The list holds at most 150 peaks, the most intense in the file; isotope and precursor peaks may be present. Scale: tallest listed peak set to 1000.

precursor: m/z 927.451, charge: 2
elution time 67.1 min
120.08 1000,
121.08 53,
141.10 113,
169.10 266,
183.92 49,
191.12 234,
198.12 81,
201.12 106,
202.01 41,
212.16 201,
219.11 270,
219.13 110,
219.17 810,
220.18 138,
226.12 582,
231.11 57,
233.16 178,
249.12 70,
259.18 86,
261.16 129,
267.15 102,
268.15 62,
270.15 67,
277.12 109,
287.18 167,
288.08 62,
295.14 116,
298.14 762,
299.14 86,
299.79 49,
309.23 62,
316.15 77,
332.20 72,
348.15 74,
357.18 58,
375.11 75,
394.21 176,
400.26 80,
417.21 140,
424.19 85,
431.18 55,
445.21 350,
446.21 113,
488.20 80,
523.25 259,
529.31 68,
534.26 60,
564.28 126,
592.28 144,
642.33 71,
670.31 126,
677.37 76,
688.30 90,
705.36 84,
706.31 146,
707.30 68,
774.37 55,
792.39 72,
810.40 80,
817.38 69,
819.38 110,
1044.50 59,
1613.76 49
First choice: AFLSDDGIPQPAEFFLS
Chance of being right: 90%
PTMs: none | Molecular formula: C87H124N18O27 | Matched intensity: 50% | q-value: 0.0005 | Neutral mass: 1852.887 Da | Residues the ladder does not order: A1-F2, S4-D5, D6-G7, P9-Q10, P11-F15, L16-S17
Annotation: 120.08 = imm. F, 298.14 = internal PAE, 445.21 = internal PAEF, 219.11 = b2, 523.25 = internal PQPAE, 191.12 = a2, 394.21 = internal PQPA, 706.31 = b7, 592.28 = internal PAEFF, 446.21 = internal PAEF isotope, 219.13 = y2, 819.38 = b8, 201.12 = y2-18, 688.30 = b7-18, 299.14 = internal PAE isotope, 424.19 = internal EFF, 705.36 = internal PAEFFL, 810.40 = y7, 316.15 = internal LSD, 375.11 = internal SDDG, 792.39 = y7-18, 332.20 = b3, 534.26 = b5, 1044.50 = b10, 431.18 = internal LSDD, 121.08 = imm. F isotope

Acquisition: The peptides come from proteins digested with trypsin. Acquired on Q Exactive HF.